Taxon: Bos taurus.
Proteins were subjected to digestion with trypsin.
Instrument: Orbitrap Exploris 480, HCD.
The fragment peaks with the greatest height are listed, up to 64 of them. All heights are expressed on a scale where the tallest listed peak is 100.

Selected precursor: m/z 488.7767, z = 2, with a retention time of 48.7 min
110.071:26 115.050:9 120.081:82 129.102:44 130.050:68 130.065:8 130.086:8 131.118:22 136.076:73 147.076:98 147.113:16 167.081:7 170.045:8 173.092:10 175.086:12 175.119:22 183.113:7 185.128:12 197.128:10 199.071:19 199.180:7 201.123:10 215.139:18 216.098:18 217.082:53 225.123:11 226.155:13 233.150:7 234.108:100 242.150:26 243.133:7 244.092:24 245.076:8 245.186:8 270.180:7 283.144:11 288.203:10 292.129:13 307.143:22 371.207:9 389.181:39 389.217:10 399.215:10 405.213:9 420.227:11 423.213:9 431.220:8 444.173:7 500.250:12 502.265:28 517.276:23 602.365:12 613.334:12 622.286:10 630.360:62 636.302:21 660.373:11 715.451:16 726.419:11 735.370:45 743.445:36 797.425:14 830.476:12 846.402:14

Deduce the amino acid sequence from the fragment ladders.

Precursor (2+) at m/z 488.7767: neutral mass 975.539 Da.

For the b series, read from the N-terminus and start from a proton (1.007):
b2 226.155: +225.148 = perhaps K + P (order unknown)
b3 389.217: +163.062 = Y
b4 517.276: +128.059 = Q
b5 630.360: +113.084 = L/I
b6 743.445: +113.085 = L/I
b7 830.476: +87.031 = S
Final b -> MH+ less water: 128.06 = Q

So far the sequence reads (225.148 Da)YQLLSQ, with masses in place of the unread parts. Read L as L or I.

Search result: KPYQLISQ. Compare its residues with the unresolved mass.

Gap 225.148 -> KP (225.148)
Calculated mass 975.539 Da; observed 975.539 Da.

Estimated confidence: almost certain, 99%
Marked peaks:
- 147.08: y1
- 234.11: y2
- 226.16: b2
- 389.22: b3
- 517.28: b4
- 630.36: b5
- 743.45: b6
- 830.48: b7
- 130.05: y1-NH3
- 216.10: y2-H2O
- 217.08: y2-NH3
- 371.21: b3-H2O
- 500.25: b4-NH3
- 613.33: b5-NH3
- 726.42: b6-NH3
- 602.37: a5
- 715.45: a6
- 183.11: internal-IS-H2O
- 201.12: internal-IS
- 242.15: internal-QL
- 292.13: internal-YQ
- 389.18: internal-PYQ
- 405.21: internal-YQL
- 502.27: internal-PYQL
- 136.08: Imm-Y